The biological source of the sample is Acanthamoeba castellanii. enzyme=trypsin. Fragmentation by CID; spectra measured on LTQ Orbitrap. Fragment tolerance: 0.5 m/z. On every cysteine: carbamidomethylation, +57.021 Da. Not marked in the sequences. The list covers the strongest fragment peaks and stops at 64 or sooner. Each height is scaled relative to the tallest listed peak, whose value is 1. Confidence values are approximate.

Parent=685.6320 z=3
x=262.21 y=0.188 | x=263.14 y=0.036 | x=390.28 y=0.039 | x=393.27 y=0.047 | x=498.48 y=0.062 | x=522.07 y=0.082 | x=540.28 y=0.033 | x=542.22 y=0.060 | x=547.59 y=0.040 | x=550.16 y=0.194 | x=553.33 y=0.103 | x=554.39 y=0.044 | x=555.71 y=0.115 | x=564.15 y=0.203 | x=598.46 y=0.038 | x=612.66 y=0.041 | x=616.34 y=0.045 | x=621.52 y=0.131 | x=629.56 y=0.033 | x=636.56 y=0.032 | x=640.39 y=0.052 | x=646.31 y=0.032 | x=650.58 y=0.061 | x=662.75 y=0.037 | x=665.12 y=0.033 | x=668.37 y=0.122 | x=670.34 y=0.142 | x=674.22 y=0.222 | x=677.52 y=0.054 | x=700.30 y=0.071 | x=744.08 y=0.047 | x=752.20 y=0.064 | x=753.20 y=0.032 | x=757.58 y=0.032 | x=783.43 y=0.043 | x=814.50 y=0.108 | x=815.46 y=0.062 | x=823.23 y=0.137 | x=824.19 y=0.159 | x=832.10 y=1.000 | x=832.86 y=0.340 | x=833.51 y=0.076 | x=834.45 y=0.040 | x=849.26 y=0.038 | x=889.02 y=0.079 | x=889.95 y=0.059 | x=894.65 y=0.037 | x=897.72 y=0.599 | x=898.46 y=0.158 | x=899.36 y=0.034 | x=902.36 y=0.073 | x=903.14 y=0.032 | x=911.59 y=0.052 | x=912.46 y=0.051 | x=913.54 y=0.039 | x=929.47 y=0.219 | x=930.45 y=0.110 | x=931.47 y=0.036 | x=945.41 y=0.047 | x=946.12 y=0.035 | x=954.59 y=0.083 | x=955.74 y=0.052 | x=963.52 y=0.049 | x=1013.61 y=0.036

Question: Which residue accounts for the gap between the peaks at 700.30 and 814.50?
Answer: They sit 114.20 apart, and that matches asparagine (N) (residue mass 114.04).

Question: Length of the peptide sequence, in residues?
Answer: The peptide is 18 residues long.

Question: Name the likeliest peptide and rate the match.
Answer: FNMPGHQSGGIDNFYHSF, 0.99

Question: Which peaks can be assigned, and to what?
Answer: y15^2 at 832.10, y16^2 at 897.72, y7 at 929.47, b11^2 at 564.15, y9^2 at 550.16, b2 at 262.21, b12^2 at 621.52, y7 13C at 930.45, y6 at 814.50, y4 at 553.33, y17^2 at 954.59, y8^2 at 522.07, b15^2 at 833.51, y5 at 700.30, y6 13C at 815.46, b3 at 393.27, y4 13C at 554.39, y14^2 at 783.43, y3 at 390.28, b10 at 1013.61

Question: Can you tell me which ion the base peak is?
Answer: The peak at m/z 832.10 comes from y15^2, that is, the last 15 residues (PGHQSGGIDNFYHSF), charge 2+.

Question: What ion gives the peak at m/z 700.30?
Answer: It is y5 at m/z 700.30: the last 5 residues (FYHSF), charge 1+.